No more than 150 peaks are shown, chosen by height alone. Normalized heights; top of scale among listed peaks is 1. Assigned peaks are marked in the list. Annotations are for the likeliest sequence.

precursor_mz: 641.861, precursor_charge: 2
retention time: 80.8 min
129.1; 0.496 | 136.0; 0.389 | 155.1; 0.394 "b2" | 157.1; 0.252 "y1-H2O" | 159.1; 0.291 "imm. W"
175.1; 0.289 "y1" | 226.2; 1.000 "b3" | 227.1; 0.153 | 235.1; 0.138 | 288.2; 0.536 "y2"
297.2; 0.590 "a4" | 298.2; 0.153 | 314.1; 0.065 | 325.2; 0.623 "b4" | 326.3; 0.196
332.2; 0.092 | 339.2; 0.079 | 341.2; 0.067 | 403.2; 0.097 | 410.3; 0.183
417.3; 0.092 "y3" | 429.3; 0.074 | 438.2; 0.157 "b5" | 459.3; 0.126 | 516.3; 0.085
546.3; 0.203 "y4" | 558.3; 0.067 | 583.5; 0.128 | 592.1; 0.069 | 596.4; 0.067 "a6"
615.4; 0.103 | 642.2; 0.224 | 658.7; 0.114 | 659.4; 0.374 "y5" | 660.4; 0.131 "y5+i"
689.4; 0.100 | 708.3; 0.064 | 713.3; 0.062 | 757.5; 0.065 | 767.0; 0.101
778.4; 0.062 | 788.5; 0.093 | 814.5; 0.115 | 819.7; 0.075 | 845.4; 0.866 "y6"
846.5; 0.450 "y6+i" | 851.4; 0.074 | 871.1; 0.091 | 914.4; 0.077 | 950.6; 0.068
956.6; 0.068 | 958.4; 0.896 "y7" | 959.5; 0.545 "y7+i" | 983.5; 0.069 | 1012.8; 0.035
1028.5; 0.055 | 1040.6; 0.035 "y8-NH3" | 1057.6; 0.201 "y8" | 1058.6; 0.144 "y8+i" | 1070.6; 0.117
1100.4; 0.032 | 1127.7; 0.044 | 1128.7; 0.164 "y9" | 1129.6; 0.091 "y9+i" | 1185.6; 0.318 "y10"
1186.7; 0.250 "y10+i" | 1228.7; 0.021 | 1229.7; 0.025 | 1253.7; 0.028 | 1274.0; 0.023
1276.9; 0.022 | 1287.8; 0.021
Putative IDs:
1) PGAVLWLEEIR | 99%
Molecular formula: C60H95N15O16
Calculated mass: 1281.7081 Da
Matched intensity: 66%
Backbone bonds with an ion: 10 of 10
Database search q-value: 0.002
Source protein: Ras GTPase-activating-like protein IQGAP3 (IQGAP3, Q86VI3)
Position in protein: 583-593
Measured neutral mass: 1281.707 Da
Peptide ends: one end was not made by the enzyme
Order not fixed by the main ion series: none

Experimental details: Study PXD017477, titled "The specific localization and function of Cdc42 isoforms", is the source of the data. The sample derives from Homo sapiens. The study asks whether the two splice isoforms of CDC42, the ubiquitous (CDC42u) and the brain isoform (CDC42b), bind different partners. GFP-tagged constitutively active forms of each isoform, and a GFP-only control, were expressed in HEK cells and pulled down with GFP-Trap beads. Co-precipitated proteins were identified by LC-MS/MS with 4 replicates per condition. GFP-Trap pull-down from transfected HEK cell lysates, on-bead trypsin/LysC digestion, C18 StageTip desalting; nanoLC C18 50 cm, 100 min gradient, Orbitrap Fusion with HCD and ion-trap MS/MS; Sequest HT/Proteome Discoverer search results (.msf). Proteolysis: trypsin. MS/MS on Orbitrap Fusion, fragmentation by HCD. The fragment scans are low resolution (about ±0.5 m/z).